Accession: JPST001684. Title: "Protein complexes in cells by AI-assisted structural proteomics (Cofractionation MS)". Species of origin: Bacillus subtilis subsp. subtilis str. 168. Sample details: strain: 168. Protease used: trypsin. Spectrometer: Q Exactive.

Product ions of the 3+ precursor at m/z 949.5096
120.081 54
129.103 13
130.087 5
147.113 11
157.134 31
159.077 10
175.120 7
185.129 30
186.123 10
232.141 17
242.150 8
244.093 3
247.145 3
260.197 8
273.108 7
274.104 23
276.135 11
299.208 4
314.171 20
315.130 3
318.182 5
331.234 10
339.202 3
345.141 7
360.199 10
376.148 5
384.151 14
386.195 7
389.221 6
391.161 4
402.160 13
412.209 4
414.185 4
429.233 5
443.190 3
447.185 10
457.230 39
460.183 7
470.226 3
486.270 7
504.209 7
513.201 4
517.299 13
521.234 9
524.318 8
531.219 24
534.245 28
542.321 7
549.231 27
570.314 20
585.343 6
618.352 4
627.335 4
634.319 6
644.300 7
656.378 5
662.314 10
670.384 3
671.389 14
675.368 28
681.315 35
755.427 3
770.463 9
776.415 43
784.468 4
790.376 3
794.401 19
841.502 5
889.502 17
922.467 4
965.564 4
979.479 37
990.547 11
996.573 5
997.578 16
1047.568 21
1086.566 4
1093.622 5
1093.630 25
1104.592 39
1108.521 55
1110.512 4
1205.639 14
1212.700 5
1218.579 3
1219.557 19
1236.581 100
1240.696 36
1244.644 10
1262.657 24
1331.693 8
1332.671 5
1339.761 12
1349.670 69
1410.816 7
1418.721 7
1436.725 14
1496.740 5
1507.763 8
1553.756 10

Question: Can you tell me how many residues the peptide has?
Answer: Number of residues: 30.

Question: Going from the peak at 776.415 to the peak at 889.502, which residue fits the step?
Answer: The step is 113.087; leucine or isoleucine (L/I) has residue mass 113.084 and matches it.

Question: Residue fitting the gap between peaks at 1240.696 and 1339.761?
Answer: The two peaks differ by 99.065; this matches valine (V), residue mass 99.068.

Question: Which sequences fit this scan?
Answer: AIEE[Methyl]IGKPLGAFVASSGTGGTITGTGEALK (90%)

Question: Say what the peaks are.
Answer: 120.08 is Imm-F, 129.10 is y1-H2O, 130.09 is y1-NH3, 147.11 is y1, 157.13 is a2, 159.08 is int(AS), 185.13 is b2, 186.12 is int(GK), 242.15 is int(LGA), 247.15 is int(FV), 260.20 is y2, 273.11 is int(EE[Methyl]), 276.14 is int(GAF), 299.21 is int(IGK), 314.17 is b3, 318.18 is int(AFV), 331.23 is y3, 339.20 is int(PLGA), 345.14 is int(GTGE), 386.20 is int(IEE[Methyl]), 389.22 is int(LGAF), 429.23 is a4, 457.23 is b4, 486.27 is int(PLGAF), 517.30 is y5, 542.32 is a5, 570.31 is b5, 585.34 is int(PLGAFV), 618.35 is y6, 627.34 is b6, 670.38 is b13 2+, 675.37 is y7, 755.43 is b7, 776.42 is y8, 889.50 is y9, 965.56 is b9, 990.55 is y10, 1047.57 is y11, 1093.62 is b11, 1104.59 is y12, 1205.64 is y13, 1212.70 is a12, 1240.70 is b12, 1244.64 is y14-H2O, 1262.66 is y14, 1331.69 is y28 2+, 1332.67 is y15-NH3, 1339.76 is b13, 1418.72 is y16-H2O, 1436.73 is y16, 1507.76 is y17